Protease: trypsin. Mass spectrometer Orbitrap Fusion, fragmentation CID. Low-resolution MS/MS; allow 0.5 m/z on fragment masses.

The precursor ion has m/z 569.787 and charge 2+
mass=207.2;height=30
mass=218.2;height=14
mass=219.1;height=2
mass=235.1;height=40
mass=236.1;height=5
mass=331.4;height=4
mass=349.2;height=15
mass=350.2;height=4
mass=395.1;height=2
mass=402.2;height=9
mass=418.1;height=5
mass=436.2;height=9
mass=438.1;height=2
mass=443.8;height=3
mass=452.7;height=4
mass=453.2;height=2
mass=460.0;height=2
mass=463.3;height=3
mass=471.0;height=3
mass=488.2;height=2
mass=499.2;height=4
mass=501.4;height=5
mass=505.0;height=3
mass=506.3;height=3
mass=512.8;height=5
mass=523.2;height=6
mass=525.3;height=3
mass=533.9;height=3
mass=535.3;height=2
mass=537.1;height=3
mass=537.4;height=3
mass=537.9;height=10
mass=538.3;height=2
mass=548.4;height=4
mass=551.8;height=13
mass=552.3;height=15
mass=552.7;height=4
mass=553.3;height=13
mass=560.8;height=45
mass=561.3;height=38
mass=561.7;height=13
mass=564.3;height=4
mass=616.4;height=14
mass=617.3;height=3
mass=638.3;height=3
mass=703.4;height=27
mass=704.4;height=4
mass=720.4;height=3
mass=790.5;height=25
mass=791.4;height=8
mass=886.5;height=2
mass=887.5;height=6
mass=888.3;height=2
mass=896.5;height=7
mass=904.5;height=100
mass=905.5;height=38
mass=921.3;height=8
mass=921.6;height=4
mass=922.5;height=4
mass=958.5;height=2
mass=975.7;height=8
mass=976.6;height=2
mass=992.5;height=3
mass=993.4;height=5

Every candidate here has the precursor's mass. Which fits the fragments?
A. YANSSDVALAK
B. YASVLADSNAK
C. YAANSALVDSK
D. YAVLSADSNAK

(A)
In terms of matched b and y ions, the counts are 18 for A, 10 for B, 10 for C and 10 for D.

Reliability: high
Peak labels:
- a(2), 207.2
- y(2), 218.2
- b(2), 235.1
- y(3), 331.4
- b(3), 349.2
- b(3) M+1, 350.2
- y(4), 402.2
- b(4)-H2O, 418.1
- b(4), 436.2
- y(5), 501.4
- b(5)-NH3, 506.3
- b(5), 523.2
- p-H2O++, 560.8
- y(6), 616.4
- y(6) M+1, 617.3
- b(6), 638.3
- y(7), 703.4
- y(7) M+1, 704.4
- b(7)-NH3, 720.4
- y(8), 790.5
- y(9)-H2O, 886.5
- y(9)-NH3, 887.5
- y(9), 904.5
- y(9) M+1, 905.5
- y(10)-NH3, 958.5
- y(10), 975.7
- y(10) M+1, 976.6
- b(10), 992.5